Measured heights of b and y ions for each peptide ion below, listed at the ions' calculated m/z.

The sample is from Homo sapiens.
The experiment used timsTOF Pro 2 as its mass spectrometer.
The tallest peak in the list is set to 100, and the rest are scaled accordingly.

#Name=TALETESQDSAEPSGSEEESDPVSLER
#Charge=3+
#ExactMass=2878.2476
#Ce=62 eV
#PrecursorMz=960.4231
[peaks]
(175.119, 11.68) y1
(286.176, 13.39) b3
(302.177, 6.12) y5(2+)
(304.162, 13.24) y2
(350.703, 12.54) y6(2+)
(408.217, 12.96) y7(2+)
(415.219, 10.83) b4
(417.246, 13.11) y3
(504.278, 23.93) y4
(516.254, 10.11) y9(2+)
(516.266, 7.41) b5
(603.346, 14.67) y5
(645.296, 9.26) y11(2+)
(645.309, 13.54) b6
(688.812, 8.26) y12(2+)
(700.399, 100.00) y6
(717.323, 7.84) y13(2+)
(732.341, 7.84) b7
(809.366, 24.35) y15(2+)
(815.426, 13.54) y7
(860.400, 7.55) b8
(873.887, 13.82) y16(2+)
(902.458, 21.36) y8
(909.405, 9.40) y17(2+)
(952.921, 8.83) y18(2+)
(975.427, 6.12) b9
(1031.500, 11.96) y9
(1062.459, 7.12) b10
(1074.464, 6.70) y20(2+)
(1117.980, 8.54) y21(2+)
(1133.496, 7.55) b11
(1160.543, 12.25) y10
(1182.501, 3.42) y22(2+)
(1262.538, 20.94) b12
(1289.586, 7.69) y11
(1376.618, 8.83) y12
(1433.639, 13.11) y13
(1446.623, 6.41) b14
(1520.671, 5.55) y14
(1590.677, 1.28) b16
(1617.724, 8.40) y15
(1719.719, 5.98) b17
(1746.766, 2.56) y16
(1848.762, 3.42) b18

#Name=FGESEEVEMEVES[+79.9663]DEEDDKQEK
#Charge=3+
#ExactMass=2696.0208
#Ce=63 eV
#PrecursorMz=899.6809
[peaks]
(205.097, 87.45) b2
(266.658, 36.08) y4(2+)
(276.155, 50.59) y2
(324.172, 30.20) y5(2+)
(334.140, 58.45) b3
(381.685, 39.99) y6(2+)
(404.214, 66.26) y3
(421.172, 48.24) b4
(446.206, 26.66) y7(2+)
(510.728, 28.64) y8(2+)
(532.309, 100.00) y4
(550.214, 26.66) b5
(568.241, 34.91) y9(2+)
(647.336, 49.02) y5
(651.740, 37.26) y10(2+)
(679.257, 60.79) b6
(716.262, 23.54) y11(2+)
(762.363, 53.32) y6
(765.796, 34.91) y12(2+)
(778.325, 41.58) b7
(830.317, 32.93) y13(2+)
(891.405, 23.13) y7
(895.837, 29.03) y14(2+)
(907.368, 26.66) b8
(960.359, 50.59) y15(2+)
(1009.893, 23.93) y16(2+)
(1020.448, 39.21) y8
(1038.408, 38.43) b9
(1074.414, 38.43) y17(2+)
(1135.475, 21.18) y9
(1138.935, 23.54) y18(2+)
(1167.451, 13.33) b10
(1182.451, 75.29) y19(2+)
(1246.973, 36.87) y20(2+)
(1266.519, 18.43) b11
(1275.484, 45.48) y21(2+)
(1275.965, 37.26) b21(2+)
(1302.473, 20.79) y10
(1395.562, 8.63) b12
(1431.516, 10.98) y11
(1530.584, 29.03) y12
(1659.627, 4.32) y13
(1790.667, 9.41) y14
(1806.630, 15.30) b15
(1919.710, 9.80) y15

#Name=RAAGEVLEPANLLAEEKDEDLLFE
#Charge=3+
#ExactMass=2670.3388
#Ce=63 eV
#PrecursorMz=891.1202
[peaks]
(228.146, 43.70) b2
(295.129, 55.57) y2
(299.183, 77.05) b3
(413.725, 45.19) b8(2+)
(485.247, 100.00) b5
(521.297, 14.07) y4
(554.791, 43.70) b11(2+)
(584.315, 13.33) b6
(611.333, 46.66) b12(2+)
(669.309, 64.45) y11(2+)
(697.399, 27.42) b7
(765.367, 7.41) y6
(826.442, 72.61) b8
(839.415, 65.92) y14(2+)
(923.495, 8.15) b9
(953.997, 28.88) b18(2+)
(994.532, 15.55) b10
(1018.518, 50.39) b19(2+)
(1076.032, 22.22) b20(2+)
(1108.575, 35.55) b11
(1132.574, 57.03) b21(2+)
(1137.531, 15.55) y9
(1189.116, 20.74) b22(2+)
(1221.659, 31.86) b12
(1266.574, 7.41) y10
(1334.743, 39.26) b13
(1337.611, 16.30) y11
(1405.780, 51.86) b14
(1450.695, 16.30) y12
(1663.865, 20.74) b16
(1748.859, 6.67) y15
(1791.960, 17.04) b17
(1845.912, 36.30) y16